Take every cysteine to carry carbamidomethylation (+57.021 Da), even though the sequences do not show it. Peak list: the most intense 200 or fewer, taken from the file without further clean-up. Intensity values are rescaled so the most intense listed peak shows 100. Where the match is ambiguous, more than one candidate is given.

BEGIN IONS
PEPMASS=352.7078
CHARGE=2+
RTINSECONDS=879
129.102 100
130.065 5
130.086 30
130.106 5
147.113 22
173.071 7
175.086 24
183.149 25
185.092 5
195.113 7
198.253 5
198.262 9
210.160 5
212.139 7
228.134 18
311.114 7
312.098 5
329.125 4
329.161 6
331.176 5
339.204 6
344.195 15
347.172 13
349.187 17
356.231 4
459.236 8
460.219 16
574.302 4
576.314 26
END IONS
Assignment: KVAGMAK
Reliability: 90%
Monoisotopic mass: 703.4051 Da; Precursor mass error: -5.7 ppm; Explained intensity: 64%; Cleavages seen: 3 of 6; Source protein: Fatty acid-binding protein, adipocyte (FABP4, P15090); Position in protein: 32-38; Precursor neutral mass: 703.401 Da; Residues the ladder does not order: V2-G4, M5-A6
Peak labels:
* 147.113 = y1+
* 349.187 = y3+
* 576.314 = y6+
* 356.231 = b4+
* 129.102 = y1-H2O+
* 130.086 = y1-NH3+
* 460.219 = y5-NH3+
* 210.160 = b2-H2O+
* 339.204 = b4-NH3+
* 344.195 = precursor-NH3++
* 228.134 = internal VAG
* 130.106 = y1-H2O+ isotope

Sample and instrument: The sample was prepared from Homo sapiens. The study asks whether elexacaftor/tezacaftor/ivacaftor (ETI) modulator therapy shifts the cystic fibrosis sputum proteome toward health. Sputum from people with cystic fibrosis was sampled before and after starting ETI and compared with sputum from healthy volunteers and with repeat samples from patients not eligible for ETI, using label-free proteomics. Sputum solubilised with DTT in PBS, centrifuged; RapiGest, iodoacetamide alkylation, trypsin digestion, Evotip C18 desalting; label-free nano-LC-MS/MS on Q Exactive HF, 35 min gradient, data-dependent top-16 HCD, positive mode. The sample: material: sputum. The peptides come from proteins digested with trypsin. Spectrometer: Q Exactive HF.